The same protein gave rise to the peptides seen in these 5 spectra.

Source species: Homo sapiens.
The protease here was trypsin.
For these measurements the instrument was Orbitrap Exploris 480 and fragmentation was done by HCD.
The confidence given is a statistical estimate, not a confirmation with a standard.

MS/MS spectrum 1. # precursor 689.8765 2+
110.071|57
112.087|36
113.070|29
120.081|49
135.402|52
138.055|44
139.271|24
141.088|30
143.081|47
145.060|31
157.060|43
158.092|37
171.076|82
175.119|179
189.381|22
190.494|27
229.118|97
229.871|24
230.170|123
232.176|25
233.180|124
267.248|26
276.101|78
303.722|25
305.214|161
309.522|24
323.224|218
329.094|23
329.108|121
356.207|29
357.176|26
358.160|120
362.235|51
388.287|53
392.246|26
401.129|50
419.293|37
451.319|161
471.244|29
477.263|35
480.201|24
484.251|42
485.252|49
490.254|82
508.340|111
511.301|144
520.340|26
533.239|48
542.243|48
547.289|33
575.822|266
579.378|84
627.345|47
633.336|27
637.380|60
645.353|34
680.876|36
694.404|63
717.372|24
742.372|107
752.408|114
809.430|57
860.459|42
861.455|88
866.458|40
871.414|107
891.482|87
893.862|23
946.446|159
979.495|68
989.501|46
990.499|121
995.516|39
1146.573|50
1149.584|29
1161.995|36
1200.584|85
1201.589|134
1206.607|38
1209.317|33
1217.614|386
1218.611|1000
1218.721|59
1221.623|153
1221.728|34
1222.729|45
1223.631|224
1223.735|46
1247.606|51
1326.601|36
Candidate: LDELRDEGK[+304.2071] (99%)
Labelled peaks: y1 at 451.319 | y2 at 508.340 | y3 at 637.380 | y4 at 752.408 | y6 2+ at 511.301 | y7 2+ at 575.822 | y8 2+ at 633.336 | b2 at 229.118 | b3 at 358.160 | b4 at 471.244 | b5 at 627.345 | b6 at 742.372 | b7 at 871.414 | y5-NH3 at 891.482 | parent-H2O 2+ at 680.876 | R-NH3 immonium at 112.087 | whole tag at 305.214

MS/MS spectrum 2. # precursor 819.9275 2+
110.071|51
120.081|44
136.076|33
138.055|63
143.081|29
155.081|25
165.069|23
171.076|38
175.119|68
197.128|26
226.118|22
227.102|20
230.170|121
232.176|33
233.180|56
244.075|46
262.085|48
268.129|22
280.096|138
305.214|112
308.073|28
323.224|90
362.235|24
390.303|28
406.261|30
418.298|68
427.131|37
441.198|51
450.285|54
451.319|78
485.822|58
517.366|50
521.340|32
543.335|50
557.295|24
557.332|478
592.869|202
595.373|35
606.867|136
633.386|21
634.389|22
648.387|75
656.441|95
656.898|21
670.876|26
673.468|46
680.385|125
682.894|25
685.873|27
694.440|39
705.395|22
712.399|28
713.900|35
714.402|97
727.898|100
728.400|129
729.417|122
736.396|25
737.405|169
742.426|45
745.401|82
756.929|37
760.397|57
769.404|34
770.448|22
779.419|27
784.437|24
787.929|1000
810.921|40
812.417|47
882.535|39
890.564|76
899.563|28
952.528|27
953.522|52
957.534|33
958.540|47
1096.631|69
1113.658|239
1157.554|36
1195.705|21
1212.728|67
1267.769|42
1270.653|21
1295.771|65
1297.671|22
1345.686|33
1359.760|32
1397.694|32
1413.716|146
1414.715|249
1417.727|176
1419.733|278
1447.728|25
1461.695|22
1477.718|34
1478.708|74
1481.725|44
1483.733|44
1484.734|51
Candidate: [+304.2071]-LVRPEVDVM[+15.9949]C[+57.0215]T (99%)
Labelled peaks: y2 at 280.096 | y3 at 427.131 | b1 at 418.298 | b2 at 517.366 | b3 at 673.468 | b5 at 899.563 | b5 2+ at 450.285 | b7 at 1113.658 | b7 2+ at 557.332 | b8 at 1212.728 | b8 2+ at 606.867 | b9 at 1359.760 | b9 2+ at 680.385 | b10 2+ at 760.397 | y2-H2O at 262.085 | y10-CH4SO at 1157.554 | b3-NH3 at 656.441 | b5-NH3 at 882.535 | b7-NH3 at 1096.631 | b8-NH3 at 1195.705 | b9-CH4SO at 1295.771 | a1 at 390.303 | parent-CH4SO 2+ at 787.929 | parent-H2O 2+ at 810.921 | internal PEVD at 441.198 | whole tag at 305.214

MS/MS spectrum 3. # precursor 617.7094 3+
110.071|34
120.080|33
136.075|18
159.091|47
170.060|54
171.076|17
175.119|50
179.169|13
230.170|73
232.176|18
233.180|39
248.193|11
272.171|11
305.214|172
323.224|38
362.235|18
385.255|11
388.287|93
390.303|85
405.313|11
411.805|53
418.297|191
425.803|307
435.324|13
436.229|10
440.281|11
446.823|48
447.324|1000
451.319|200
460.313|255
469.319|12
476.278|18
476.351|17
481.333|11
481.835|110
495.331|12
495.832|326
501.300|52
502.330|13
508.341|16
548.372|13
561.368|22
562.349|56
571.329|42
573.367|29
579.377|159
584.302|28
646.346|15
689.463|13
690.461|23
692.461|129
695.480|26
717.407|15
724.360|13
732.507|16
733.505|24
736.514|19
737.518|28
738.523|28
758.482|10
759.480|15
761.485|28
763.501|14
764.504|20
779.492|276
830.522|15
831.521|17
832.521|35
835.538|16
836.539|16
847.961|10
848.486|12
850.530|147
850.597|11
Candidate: [+304.2071]-LK[+304.2071]C[+47.9847]ASLQK[+304.2071] (90%)
Labelled peaks: y1 at 451.319 | y2 at 579.377 | y3 at 692.461 | y4 at 779.492 | y5 at 850.530 | b1 at 418.297 | b2 at 850.597 | b2 2+ at 425.803 | b3 2+ at 501.300 | y2-H2O at 561.368 | y2-NH3 at 562.349 | y4-H2O at 761.485 | y5-H2O at 832.521 | b5-H2O 2+ at 571.329 | a1 at 390.303 | whole tag at 305.214

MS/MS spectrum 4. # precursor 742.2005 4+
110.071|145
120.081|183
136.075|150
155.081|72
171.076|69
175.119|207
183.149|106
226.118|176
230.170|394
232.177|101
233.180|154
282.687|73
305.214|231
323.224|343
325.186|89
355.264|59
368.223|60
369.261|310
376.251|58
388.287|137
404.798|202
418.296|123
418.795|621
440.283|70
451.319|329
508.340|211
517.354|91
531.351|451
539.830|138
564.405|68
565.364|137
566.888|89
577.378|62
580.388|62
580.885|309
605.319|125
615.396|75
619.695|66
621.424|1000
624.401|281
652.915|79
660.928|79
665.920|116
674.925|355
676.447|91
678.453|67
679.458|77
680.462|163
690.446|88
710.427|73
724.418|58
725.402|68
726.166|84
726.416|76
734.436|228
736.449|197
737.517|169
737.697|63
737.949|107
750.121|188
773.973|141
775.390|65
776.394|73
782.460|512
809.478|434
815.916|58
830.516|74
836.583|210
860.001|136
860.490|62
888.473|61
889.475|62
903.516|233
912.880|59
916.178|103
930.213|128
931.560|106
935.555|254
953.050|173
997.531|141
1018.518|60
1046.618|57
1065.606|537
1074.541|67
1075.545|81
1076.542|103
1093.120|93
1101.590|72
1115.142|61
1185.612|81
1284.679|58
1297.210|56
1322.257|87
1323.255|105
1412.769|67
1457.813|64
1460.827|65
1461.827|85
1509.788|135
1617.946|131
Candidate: [+304.2071]-K[+304.2071]VPQVSTPTLVEVSRN[+0.9840]LGK[+304.2071] (99%)
Labelled peaks: y1 at 451.319 | y2 at 508.340 | y3 at 621.424 | y4 at 736.449 | y7 2+ at 539.830 | y10 2+ at 710.427 | y12 at 1617.946 | y12 2+ at 809.478 | y13 2+ at 860.001 | y14 2+ at 903.516 | y15 2+ at 953.050 | y17 2+ at 1065.606 | y18 2+ at 1115.142 | b1 at 737.517 | b1 2+ at 369.261 | b2 at 836.583 | b2 2+ at 418.795 | b4 2+ at 531.351 | b5 2+ at 580.885 | b6 2+ at 624.401 | b7 2+ at 674.925 | b9 2+ at 773.973 | b10 2+ at 830.516 | b16 3+ at 782.460 | b6-H2O 2+ at 615.396 | b7-H2O 2+ at 665.920 | parent-H2O 4+ at 737.697 | parent-NH3 4+ at 737.949 | internal PQ at 226.118 | internal VPQ at 325.186 | whole tag at 305.214

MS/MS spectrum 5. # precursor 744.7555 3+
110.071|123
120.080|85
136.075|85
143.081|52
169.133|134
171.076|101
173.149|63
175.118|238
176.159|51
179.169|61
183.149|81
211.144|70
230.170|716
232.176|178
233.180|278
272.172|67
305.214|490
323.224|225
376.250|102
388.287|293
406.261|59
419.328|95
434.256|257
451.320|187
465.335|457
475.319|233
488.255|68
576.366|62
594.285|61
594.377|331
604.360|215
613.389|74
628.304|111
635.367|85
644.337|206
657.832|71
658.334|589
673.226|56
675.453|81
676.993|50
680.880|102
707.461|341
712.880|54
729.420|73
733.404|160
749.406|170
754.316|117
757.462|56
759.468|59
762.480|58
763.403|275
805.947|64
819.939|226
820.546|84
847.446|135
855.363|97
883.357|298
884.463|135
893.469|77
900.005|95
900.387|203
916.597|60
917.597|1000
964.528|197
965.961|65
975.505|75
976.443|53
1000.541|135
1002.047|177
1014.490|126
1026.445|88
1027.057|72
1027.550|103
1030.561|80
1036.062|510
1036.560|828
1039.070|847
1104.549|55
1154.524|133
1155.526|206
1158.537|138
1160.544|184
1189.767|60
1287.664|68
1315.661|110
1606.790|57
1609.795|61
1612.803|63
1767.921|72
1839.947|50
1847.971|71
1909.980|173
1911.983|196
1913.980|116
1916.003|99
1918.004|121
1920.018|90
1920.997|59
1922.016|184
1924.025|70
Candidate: [+304.2071]-EC[+57.0215]C[+57.0215]EK[+304.2071]PLLE[+14.0157]K[+304.2071] (90%)
Labelled peaks: y1 at 451.320 | y2 at 594.377 | y3 at 707.461 | y4 at 820.546 | y5 at 917.597 | y6 2+ at 675.453 | y9 2+ at 900.005 | b1 at 434.256 | b2 at 594.285 | b3 at 754.316 | b4 at 883.357 | b5 at 1315.661 | b5 2+ at 658.334 | b7 2+ at 763.403 | b8 2+ at 819.939 | y2-H2O at 576.366 | a1 at 406.261 | a4 at 855.363 | a5 at 1287.664 | whole tag at 305.214

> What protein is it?
Albumin (ALB, P02768).

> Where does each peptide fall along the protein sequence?
LVRPEVDVMCT (139-149), LDELRDEGK (206-214), LKCASLQK (222-229), ECCEKPLLEK (301-310), KVPQVSTPTLVEVSRNLGK (438-456).

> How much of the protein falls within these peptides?
The covered part amounts to 57 of 609 residues (9%).